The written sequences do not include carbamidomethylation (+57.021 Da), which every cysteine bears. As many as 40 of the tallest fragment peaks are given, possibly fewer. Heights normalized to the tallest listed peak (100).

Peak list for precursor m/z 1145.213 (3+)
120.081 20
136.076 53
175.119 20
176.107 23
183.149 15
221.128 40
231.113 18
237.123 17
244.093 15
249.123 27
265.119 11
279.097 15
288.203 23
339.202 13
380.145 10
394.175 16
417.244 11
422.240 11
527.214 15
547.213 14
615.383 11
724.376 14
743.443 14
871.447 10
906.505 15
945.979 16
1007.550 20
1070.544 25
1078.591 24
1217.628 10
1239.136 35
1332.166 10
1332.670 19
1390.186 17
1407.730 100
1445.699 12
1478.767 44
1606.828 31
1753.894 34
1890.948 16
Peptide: FTYDQDGEPIQTFHFQAPTMATYQVVELR isolated at M+1
Conf.: 0.90
Other candidates: n/a
PTMs: none | Intensity explained: 84% | Organism: Homo sapiens
Ion assignments: 175.119: y1, 288.203: y2, 417.244: y3, 615.383: y5, 743.443: y6, 906.505: y7, 1007.550: y8, 1078.591: y9, 1407.730: y12, 1478.767: y13, 1606.828: y14, 1753.894: y15, 1890.948: y16, 945.979: y16++, 1239.136: y21++, 1332.166: y23++, 249.123: b2, 527.214: b4, 231.113: b2-H2O, 394.175: b3-H2O, 221.128: a2, 237.123: internal TY-CO, 244.093: internal DQ, 265.119: internal TY, 279.097: internal YD, 339.202: internal PIQ, 380.145: internal TYD, 724.376: internal PIQTFH, 120.081: imm F, 136.076: imm Y, 1332.670: y23++ iso1

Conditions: Sample organism: Homo sapiens. Sample details: clinical group: histologically normal; time: adult; material: CD4+ T cells; extract: basic reversed-phase peptide fractionation; method: basic reversed-phase fractionation, LTQ Orbitrap Elite; fraction: 15. Protein digestion was performed with trypsin. The fragmentation method was HCD.